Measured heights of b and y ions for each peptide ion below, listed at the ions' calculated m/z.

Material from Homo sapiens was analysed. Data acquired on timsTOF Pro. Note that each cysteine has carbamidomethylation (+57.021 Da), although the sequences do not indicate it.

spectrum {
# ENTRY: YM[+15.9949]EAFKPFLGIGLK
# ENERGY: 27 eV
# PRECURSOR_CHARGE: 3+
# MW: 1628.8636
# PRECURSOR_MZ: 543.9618
No. | Ion m/z | RelativeIntensity | ion
----- | ----- | ----- | -----
1 | 311.106 | 28.4 | b2
2 | 317.218 | 30.9 | y3
3 | 422.768 | 100.0 | y8²⁺
4 | 440.149 | 33.9 | b3
5 | 486.816 | 48.3 | y9²⁺
6 | 511.186 | 14.8 | b4
7 | 600.408 | 30.5 | y6
8 | 658.254 | 47.9 | b5
9 | 660.390 | 60.6 | y12²⁺
10 | 733.907 | 15.3 | y13²⁺
11 | 747.476 | 4.7 | y7
12 | 844.529 | 33.1 | y8
13 | 1119.693 | 19.5 | y10
}

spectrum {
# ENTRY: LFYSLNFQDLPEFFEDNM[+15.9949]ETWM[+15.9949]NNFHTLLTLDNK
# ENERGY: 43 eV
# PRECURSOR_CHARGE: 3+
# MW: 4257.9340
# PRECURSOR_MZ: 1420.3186
No. | Ion m/z | RelativeIntensity | ion
----- | ----- | ----- | -----
1 | 261.156 | 100.0 | y2
2 | 511.255 | 39.6 | b4
3 | 703.398 | 35.3 | y6
4 | 738.382 | 39.6 | b6
5 | 917.530 | 51.1 | y8
6 | 1013.509 | 53.2 | b8
7 | 1509.668 | 23.0 | y24²⁺
}

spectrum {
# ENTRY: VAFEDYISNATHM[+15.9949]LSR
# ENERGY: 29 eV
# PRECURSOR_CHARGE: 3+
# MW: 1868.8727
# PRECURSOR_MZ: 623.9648
No. | Ion m/z | RelativeIntensity | ion
----- | ----- | ----- | -----
1 | 516.748 | 100.0 | y9²⁺
2 | 573.290 | 55.2 | y10²⁺
3 | 654.822 | 58.2 | y11²⁺
4 | 659.329 | 73.1 | y5
5 | 712.335 | 42.5 | y12²⁺
6 | 760.377 | 52.2 | y6
7 | 776.857 | 84.3 | y13²⁺
8 | 831.414 | 44.0 | y7
9 | 850.391 | 58.2 | y14²⁺
10 | 885.909 | 69.4 | y15²⁺
}

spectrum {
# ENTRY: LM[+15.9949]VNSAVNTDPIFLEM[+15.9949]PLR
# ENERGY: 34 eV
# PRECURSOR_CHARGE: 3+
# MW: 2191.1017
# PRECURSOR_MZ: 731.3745
No. | Ion m/z | RelativeIntensity | ion
----- | ----- | ----- | -----
1 | 288.203 | 40.7 | y2
2 | 385.256 | 45.0 | y3
3 | 474.238 | 55.0 | b4
4 | 674.352 | 38.5 | y11²⁺
5 | 731.374 | 100.0 | y12²⁺
6 | 731.376 | 86.7 | b7
7 | 774.418 | 55.9 | y6
}

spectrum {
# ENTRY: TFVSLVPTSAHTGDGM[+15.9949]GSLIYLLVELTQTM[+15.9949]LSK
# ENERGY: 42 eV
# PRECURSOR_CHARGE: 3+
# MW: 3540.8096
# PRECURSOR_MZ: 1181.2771
No. | Ion m/z | RelativeIntensity | ion
----- | ----- | ----- | -----
1 | 249.123 | 66.7 | b2
2 | 347.229 | 63.7 | y3
3 | 435.224 | 28.1 | b4
4 | 494.264 | 57.0 | y4
5 | 548.308 | 72.6 | b5
6 | 595.312 | 71.9 | y5
7 | 647.376 | 100.0 | b6
8 | 824.418 | 48.1 | y7
9 | 937.502 | 62.2 | y8
10 | 994.493 | 14.8 | b20²⁺
11 | 1066.545 | 44.4 | y9
12 | 1076.025 | 55.6 | b21²⁺
13 | 1132.567 | 62.9 | b22²⁺
14 | 1189.109 | 40.7 | b23²⁺
15 | 1238.643 | 73.3 | b24²⁺
16 | 1303.165 | 83.0 | b25²⁺
17 | 1391.781 | 44.4 | y12
}

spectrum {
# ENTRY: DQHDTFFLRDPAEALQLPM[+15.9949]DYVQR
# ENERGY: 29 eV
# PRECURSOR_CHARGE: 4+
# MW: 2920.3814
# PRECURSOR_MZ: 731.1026
No. | Ion m/z | RelativeIntensity | ion
----- | ----- | ----- | -----
1 | 402.246 | 38.4 | y3
2 | 462.716 | 100.0 | y7²⁺
3 | 502.727 | 100.0 | b8²⁺
4 | 519.258 | 99.3 | y8²⁺
5 | 565.309 | 33.6 | y4
6 | 680.336 | 58.2 | y5
7 | 722.336 | 73.3 | b12²⁺
8 | 744.295 | 74.7 | b6
9 | 786.857 | 50.7 | b13²⁺
10 | 822.376 | 54.1 | b14²⁺
11 | 827.372 | 24.7 | y6
12 | 878.918 | 8.2 | b15²⁺
13 | 924.424 | 74.7 | y7
14 | 942.947 | 78.8 | b16²⁺
15 | 999.489 | 65.1 | b17²⁺
16 | 1004.447 | 6.2 | b8
17 | 1037.508 | 47.9 | y8
}

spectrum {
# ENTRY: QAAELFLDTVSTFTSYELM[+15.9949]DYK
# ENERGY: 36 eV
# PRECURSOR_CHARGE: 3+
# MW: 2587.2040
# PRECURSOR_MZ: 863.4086
No. | Ion m/z | RelativeIntensity | ion
----- | ----- | ----- | -----
1 | 400.183 | 89.6 | b4
2 | 425.203 | 47.2 | y3
3 | 489.218 | 97.9 | y7²⁺
4 | 513.267 | 35.4 | b5
5 | 572.238 | 47.2 | y4
6 | 583.258 | 65.3 | y9²⁺
7 | 660.335 | 50.7 | b6
8 | 685.323 | 55.6 | y5
9 | 773.419 | 68.8 | b7
10 | 814.365 | 58.3 | y6
11 | 888.446 | 63.9 | b8
12 | 977.428 | 36.1 | y7
13 | 989.494 | 31.2 | b9
14 | 1064.460 | 48.6 | y8
15 | 1088.562 | 49.3 | b10
16 | 1095.022 | 100.0 | y18²⁺
17 | 1165.508 | 36.8 | y9
18 | 1175.594 | 43.8 | b11
19 | 1195.061 | 43.8 | y20²⁺
20 | 1312.577 | 41.0 | y10
21 | 1413.624 | 38.2 | y11
}

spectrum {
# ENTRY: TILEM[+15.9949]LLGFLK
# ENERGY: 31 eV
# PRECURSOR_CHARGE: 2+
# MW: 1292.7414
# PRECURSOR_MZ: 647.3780
No. | Ion m/z | RelativeIntensity | ion
----- | ----- | ----- | -----
1 | 328.223 | 70.2 | b3
2 | 464.287 | 82.7 | y4
3 | 604.301 | 100.0 | b5
4 | 690.455 | 67.3 | y6
5 | 837.490 | 85.6 | y7
6 | 887.491 | 56.7 | b8
7 | 966.533 | 45.2 | y8
8 | 1034.559 | 36.5 | b9
9 | 1079.617 | 72.1 | y9
}

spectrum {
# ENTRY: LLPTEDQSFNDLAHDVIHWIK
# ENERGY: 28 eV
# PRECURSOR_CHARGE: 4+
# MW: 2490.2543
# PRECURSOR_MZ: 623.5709
No. | Ion m/z | RelativeIntensity | ion
----- | ----- | ----- | -----
1 | 425.276 | 59.7 | b4
2 | 446.276 | 79.8 | y3
3 | 524.290 | 38.0 | y8²⁺
4 | 554.318 | 58.2 | b5
5 | 559.809 | 100.0 | y9²⁺
6 | 583.335 | 77.5 | y4
7 | 616.351 | 83.0 | y10²⁺
8 | 669.345 | 79.8 | b6
9 | 696.419 | 55.8 | y5
10 | 730.886 | 71.3 | y12²⁺
11 | 795.488 | 55.8 | y6
12 | 797.404 | 63.6 | b7
13 | 804.420 | 62.8 | y13²⁺
14 | 847.936 | 70.6 | y14²⁺
15 | 910.515 | 86.8 | y7
16 | 969.479 | 93.8 | y16²⁺
17 | 1034.000 | 31.8 | y17²⁺
18 | 1047.573 | 8.5 | y8
19 | 1084.524 | 62.8 | y18²⁺
}